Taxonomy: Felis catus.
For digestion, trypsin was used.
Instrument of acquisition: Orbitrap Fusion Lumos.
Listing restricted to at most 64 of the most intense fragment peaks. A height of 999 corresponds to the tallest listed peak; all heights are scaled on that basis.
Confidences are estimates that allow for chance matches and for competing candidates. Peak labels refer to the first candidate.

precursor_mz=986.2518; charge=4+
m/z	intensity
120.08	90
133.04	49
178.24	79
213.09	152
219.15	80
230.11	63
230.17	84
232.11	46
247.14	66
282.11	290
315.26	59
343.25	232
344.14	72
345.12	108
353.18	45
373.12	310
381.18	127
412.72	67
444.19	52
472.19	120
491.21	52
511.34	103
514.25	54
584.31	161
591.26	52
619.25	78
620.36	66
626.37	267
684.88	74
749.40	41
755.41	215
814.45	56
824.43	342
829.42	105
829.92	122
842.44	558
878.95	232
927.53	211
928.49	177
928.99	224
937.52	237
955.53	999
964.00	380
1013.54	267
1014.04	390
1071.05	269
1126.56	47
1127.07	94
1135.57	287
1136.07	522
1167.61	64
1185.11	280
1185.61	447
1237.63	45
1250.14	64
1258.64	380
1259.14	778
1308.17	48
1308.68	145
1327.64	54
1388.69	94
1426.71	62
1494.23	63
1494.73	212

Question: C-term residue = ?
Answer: R, that is, arginine.

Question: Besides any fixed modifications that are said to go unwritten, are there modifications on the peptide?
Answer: Yes, specifically a TMT 6/10/11-plex tag on the N-terminus, carbamidomethylation on C10 and carbamidomethylation on C20.

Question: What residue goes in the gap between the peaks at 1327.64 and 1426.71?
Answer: The observed gap, 99.07, agrees with the residue mass of valine (V), 99.07.

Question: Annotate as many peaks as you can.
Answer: 584.31 [y6], 620.36 [y12++], 684.88 [y13++ +E], 749.40 [y14++ +E], 829.42 [y15++ +C[Carbamidomethyl]], 878.95 [y16++ +V], 928.49 [y17++ +V], 964.00 [y18++ +A], 1013.54 [y19++ +V], 1071.05 [y20++ +D], 1135.57 [y21++ +E], 1185.11 [y22++ +V], 1258.64 [y23++ +F], 1308.17 [y24++ +V], 1494.23 [y27++ +PDC[Carbamidomethyl]], 343.25 [b1 +[TMT6plex]-L], 511.34 [b3 +PA], 626.37 [b4 +D], 755.41 [b5 +E], 842.44 [b6 +S], 955.53 [b7 +L], 1167.61 [b9 +PD], 1327.64 [b10 +C[Carbamidomethyl]], 1426.71 [b11 +V], 412.72 [y8-NH3++], 1126.56 [y21-H2O++], 1127.07 [y21-NH3++], 824.43 [b6-H2O], 937.52 [b7-H2O], 315.26 [a1], 814.45 [a6], 927.53 [a7], 213.09 [internal-PD], 219.15 [internal-VF-CO], 247.14 [internal-VF], 344.14 [internal-VED], 373.12 [internal-PDC[Carbamidomethyl]], 472.19 [internal-PDC[Carbamidomethyl]V], 491.21 [internal-FVED], 619.25 [internal-PDC[Carbamidomethyl]VF], 120.08 [F immonium], 133.04 [C(cam) immonium], 230.17 [cleaved tag], 829.92 [y15++ 13C], 928.99 [y17++ 13C], 1014.04 [y19++ 13C], 1136.07 [y21++ 13C], 1185.61 [y22++ 13C], 1259.14 [y23++ 13C], 1308.68 [y24++ 13C], 1494.73 [y27++ 13C]

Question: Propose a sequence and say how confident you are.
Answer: [TMT6plex]-LPADESLPDC[Carbamidomethyl]VFVEDVAVVC[Carbamidomethyl]EETALITRPGAPSR
Chance of being right: 99%

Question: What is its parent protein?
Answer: Dimethylargininase (DDAH1, A0ABI7YPM5), residues 65 to 98.

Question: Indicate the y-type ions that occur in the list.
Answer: y6, y12, y13, y14, y15, y16, y17, y18, y19, y20, y21, y22, y23, y24 and y27.

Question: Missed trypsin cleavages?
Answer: None.

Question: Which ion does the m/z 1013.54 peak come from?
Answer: The peak at m/z 1013.54 belongs to y19++, i.e. the last 19 residues (VAVVCEETALITRPGAPSR), charge 2+.